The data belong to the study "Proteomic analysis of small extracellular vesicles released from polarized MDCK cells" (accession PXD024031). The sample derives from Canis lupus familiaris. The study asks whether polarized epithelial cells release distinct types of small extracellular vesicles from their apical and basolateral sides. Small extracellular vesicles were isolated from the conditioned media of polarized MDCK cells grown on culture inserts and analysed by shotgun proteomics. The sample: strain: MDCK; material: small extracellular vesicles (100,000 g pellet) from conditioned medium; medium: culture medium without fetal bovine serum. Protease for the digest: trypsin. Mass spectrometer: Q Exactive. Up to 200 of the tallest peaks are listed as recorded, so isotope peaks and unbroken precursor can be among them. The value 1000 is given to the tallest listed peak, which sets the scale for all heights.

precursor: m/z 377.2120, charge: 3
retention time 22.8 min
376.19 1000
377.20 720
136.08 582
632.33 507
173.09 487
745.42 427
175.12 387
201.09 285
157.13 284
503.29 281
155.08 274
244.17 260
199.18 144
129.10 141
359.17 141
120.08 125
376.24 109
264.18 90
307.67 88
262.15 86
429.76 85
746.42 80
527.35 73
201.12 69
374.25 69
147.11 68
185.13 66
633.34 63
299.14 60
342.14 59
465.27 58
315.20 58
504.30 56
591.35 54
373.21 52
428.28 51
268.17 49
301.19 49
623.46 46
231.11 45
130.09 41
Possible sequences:
1. AEALLEEAKR - 99%
Molecular formula: C48H84N14O17
Precursor mass error: +0.3 ppm
Intensity explained: 43%
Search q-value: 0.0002
Species: Canis lupus
Residues the ladder does not order: A1-E2, A8-K9
Assignments: internal AL-28 (157.13); a2 (173.09); y1 (175.12); internal AL (185.13); b2 (201.09); y5-18^2 (307.67); y6^2 (373.21); y3 (374.25); y7^2 (429.76); y8^2 (465.27); y4 (503.29); y4+i (504.30); y5 (632.33); y5+i (633.34); y6 (745.42); y6+i (746.42)